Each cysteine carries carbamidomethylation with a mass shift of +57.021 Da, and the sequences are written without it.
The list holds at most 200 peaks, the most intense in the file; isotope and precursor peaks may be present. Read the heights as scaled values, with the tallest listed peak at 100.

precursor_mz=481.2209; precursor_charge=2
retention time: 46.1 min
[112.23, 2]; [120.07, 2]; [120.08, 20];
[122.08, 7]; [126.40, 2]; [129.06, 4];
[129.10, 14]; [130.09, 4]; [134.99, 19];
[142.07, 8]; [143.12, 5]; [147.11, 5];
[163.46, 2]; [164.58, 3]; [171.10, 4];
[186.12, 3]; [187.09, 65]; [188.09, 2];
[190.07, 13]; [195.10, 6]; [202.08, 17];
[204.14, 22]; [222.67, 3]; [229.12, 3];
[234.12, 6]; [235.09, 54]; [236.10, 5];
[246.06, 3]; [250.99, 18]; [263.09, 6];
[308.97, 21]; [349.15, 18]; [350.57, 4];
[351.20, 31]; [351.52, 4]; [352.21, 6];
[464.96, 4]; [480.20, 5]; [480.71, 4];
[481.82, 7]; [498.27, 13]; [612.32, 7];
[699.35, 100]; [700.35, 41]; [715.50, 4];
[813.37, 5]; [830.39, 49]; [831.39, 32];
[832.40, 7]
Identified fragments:
* 120.08 = imm. F
* 129.10 = y1-H2O+
* 130.09 = y1-NH3+
* 147.11 = y1+
* 186.12 = y2-H2O+
* 202.08 = int SN
* 204.14 = y2+
* 235.09 = a2+
* 236.10 = a2+ iso1
* 263.09 = b2+
* 349.15 = int SNF
* 351.20 = y3+
* 498.27 = y4+
* 612.32 = y5+
* 699.35 = y6+
* 700.35 = y6+ iso1
* 813.37 = y7-NH3+
* 830.39 = y7+
* 831.39 = y7+ iso1
Best candidate: MMSNFFGK (0.99)
PTMs: none | Chemical formula: C43H64N10O11S2 | Calculated monoisotopic mass: 960.4197 Da | Taxon: Homo sapiens | Order not shown by the fragments: none

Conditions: Biological source: Homo sapiens. How were the ions fragmented? By HCD.